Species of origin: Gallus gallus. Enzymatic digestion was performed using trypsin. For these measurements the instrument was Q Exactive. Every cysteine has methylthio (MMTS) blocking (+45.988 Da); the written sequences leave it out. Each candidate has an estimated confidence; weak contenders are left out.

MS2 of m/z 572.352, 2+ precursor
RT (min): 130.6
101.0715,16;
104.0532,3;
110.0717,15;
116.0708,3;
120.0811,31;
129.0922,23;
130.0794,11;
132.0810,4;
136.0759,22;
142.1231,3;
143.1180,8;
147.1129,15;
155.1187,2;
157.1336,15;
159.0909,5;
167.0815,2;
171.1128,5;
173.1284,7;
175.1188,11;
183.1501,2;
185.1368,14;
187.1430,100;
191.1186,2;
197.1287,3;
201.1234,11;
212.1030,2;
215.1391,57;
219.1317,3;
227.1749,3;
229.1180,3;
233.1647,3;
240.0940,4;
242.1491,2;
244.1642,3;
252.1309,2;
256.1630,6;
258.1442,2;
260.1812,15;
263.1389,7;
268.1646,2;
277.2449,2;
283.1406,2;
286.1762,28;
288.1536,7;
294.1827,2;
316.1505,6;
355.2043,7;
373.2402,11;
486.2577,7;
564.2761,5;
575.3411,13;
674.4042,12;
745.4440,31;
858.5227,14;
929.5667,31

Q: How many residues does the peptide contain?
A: A total of 11 residues.

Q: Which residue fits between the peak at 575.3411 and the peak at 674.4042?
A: gap=99.0631; residue=valine (V); residue mass=99.0684

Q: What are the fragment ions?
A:
ion	m/z
y1 +K	147.1129
y5	575.3411
y6 +V	674.4042
y7 +A	745.4440
y8 +I	858.5227
y9 +A	929.5667
b2 +TL	215.1391
b3 +A	286.1762
b2-H2O	197.1287
b3-H2O	268.1646
a2	187.1430
int(AV-CO)	143.1180
int(AV)	171.1128
int(DL-CO)	201.1234
int(LL)	227.1749
int(DL)	229.1180
int(AVS)	258.1442
int(SDL)	316.1505

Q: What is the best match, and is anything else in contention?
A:
- TLAIAVSDLLK (prob. 99%)

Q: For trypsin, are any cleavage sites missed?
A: No, none.